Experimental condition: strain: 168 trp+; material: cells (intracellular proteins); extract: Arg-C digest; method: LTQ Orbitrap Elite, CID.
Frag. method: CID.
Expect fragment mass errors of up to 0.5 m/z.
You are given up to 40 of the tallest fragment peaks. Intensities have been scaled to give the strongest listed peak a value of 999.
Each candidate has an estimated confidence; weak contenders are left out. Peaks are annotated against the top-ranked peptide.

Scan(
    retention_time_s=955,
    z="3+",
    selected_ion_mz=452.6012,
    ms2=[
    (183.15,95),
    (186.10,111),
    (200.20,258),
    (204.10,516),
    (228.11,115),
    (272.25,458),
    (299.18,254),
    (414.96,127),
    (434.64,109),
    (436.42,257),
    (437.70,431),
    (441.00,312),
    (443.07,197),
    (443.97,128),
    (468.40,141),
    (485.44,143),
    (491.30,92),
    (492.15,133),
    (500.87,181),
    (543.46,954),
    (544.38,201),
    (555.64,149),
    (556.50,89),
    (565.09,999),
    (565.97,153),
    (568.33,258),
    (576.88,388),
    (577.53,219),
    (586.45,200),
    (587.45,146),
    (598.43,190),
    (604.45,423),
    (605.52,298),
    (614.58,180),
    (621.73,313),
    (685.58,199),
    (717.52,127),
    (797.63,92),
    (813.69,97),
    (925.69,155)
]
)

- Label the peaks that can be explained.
  200.20 = a2; 204.10 = y2; 228.11 = b2; 272.25 = b7^3 or y5^2; 414.96 = y11^3; 436.42 = y8^2; 468.40 = b4-NH3; 485.44 = b4; 500.87 = y9^2; 543.46 = y5; 544.38 = y5 M+1; 565.09 = y10^2; 576.88 = b10^2; 598.43 = b5; 621.73 = y11^2; 685.58 = b6; 813.69 = b7

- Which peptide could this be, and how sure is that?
  NLKEISKPIEGK (confident, 99%)

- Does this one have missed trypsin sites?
  1 altogether: after K3.